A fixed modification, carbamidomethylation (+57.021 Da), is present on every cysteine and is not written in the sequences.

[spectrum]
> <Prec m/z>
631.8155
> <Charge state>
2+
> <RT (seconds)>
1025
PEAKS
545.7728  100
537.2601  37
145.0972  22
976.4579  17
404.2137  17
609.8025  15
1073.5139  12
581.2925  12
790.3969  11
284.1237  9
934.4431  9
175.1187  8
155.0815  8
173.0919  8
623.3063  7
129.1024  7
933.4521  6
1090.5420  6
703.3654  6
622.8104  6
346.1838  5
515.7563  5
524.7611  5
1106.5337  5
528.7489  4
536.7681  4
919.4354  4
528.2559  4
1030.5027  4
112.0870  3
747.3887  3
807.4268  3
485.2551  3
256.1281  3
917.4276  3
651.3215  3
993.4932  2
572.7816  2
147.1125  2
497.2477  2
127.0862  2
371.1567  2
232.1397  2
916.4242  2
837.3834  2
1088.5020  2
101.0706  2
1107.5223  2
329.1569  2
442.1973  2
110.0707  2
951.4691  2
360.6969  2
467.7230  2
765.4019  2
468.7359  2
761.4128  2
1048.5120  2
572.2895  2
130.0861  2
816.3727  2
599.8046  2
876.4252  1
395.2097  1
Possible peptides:
1. TAPGESAFRNGR, probability 99%
PTMs: none
Monoisotopic mass: 1261.6163 Da
Mass error: +0.1 ppm
Backbone bonds with an ion: 9 of 11
Residues the ladder does not order: A7-R9
Fragment assignments: y10 2+ (545.7728), y10-NH3 2+ (537.2601), a2 (145.0972), y9-NH3 (976.4579), y7 2+ (404.2137), y10-NH3 (1073.5139), y11 2+ (581.2925), y7-NH3 (790.3969), int(PGE) (284.1237), y1 (175.1187), b2-H2O (155.0815), b2 (173.0919), parent-NH3 2+ (623.3063), y10 (1090.5420), y6-NH3 (703.3654), parent-H2O 2+ (622.8104), y3 (346.1838), y10-H2O 2+ (536.7681), y8-NH3 (919.4354), R-NH3 immonium (112.0870), y7 (807.4268), y4-NH3 (485.2551), y9 (993.4932), y11-NH3 2+ (572.7816), y9 2+ (497.2477), int(PGES) (371.1567), y2 (232.1397), b11 (1088.5020), y3-NH3 (329.1569), y6 2+ (360.6969), y8 2+ (468.7359), y11-H2O 2+ (572.2895), y7-H2O 2+ (395.2097)

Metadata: Recorded for this sample: run type: standard. Fragmentation: HCD. Sample: chemically synthesised peptides.